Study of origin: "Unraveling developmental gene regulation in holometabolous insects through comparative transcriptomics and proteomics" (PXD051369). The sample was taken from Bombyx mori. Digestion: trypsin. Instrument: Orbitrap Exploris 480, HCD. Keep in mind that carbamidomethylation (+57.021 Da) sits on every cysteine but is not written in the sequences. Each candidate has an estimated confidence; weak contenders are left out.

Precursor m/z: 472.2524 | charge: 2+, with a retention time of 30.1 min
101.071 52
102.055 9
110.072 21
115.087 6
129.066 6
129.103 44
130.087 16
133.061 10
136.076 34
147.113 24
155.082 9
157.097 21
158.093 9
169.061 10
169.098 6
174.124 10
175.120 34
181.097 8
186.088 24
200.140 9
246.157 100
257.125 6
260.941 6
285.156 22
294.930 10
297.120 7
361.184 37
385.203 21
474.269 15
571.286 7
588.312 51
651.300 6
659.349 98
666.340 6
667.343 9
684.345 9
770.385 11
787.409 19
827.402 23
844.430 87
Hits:
* VGQANIDAR (prob. 99%)
Mods: none | Calculated mass: 942.4883 Da | Precursor mass error: +2.1 ppm | Share of listed intensity explained: 75% | Cleavages seen: 8 of 8 | Measured neutral mass: 942.490 Da | Order not shown by the fragments: none
Assigned peaks:
| m/z | ion |
|---|---|
| 101.07 | imm Q |
| 129.10 | a2+ |
| 157.10 | b2+ |
| 158.09 | y1-NH3+ |
| 175.12 | y1+ |
| 186.09 | int. GQ |
| 246.16 | y2+ |
| 257.13 | int. GQA |
| 285.16 | b3+ |
| 361.18 | y3+ |
| 385.20 | y7-H2O++ |
| 474.27 | y4+ |
| 571.29 | y5-NH3+ |
| 588.31 | y5+ |
| 659.35 | y6+ |
| 770.39 | y7-NH3+ |
| 787.41 | y7+ |
| 827.40 | y8-NH3+ |
| 844.43 | y8+ |